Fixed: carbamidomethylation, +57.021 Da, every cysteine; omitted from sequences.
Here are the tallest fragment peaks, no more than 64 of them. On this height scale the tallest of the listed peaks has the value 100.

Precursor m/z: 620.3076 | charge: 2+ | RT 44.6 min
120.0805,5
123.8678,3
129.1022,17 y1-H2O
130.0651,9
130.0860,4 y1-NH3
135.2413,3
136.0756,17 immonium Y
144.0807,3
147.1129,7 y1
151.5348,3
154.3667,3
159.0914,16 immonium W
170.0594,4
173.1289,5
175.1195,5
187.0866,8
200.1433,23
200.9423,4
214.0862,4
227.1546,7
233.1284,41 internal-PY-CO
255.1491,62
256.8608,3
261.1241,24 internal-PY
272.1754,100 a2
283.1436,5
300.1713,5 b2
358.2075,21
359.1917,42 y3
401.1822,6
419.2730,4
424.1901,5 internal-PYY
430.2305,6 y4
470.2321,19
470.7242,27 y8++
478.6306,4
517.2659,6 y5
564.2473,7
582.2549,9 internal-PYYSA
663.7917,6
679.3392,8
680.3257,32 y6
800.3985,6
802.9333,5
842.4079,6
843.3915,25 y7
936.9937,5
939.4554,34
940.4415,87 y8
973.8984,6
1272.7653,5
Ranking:
  WLPYYSAPN[+0.9840]K [99%]
Modified residues: deamidation on N9
Chemical formula: C61H82N12O16
Mass error: +2.8 ppm
Matched intensity: 61%
Cleavages seen: 7 of 9
Neutral mass: 1238.601 Da

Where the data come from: Origin (species): Homo sapiens. enzyme=trypsin. Fragmentation by HCD.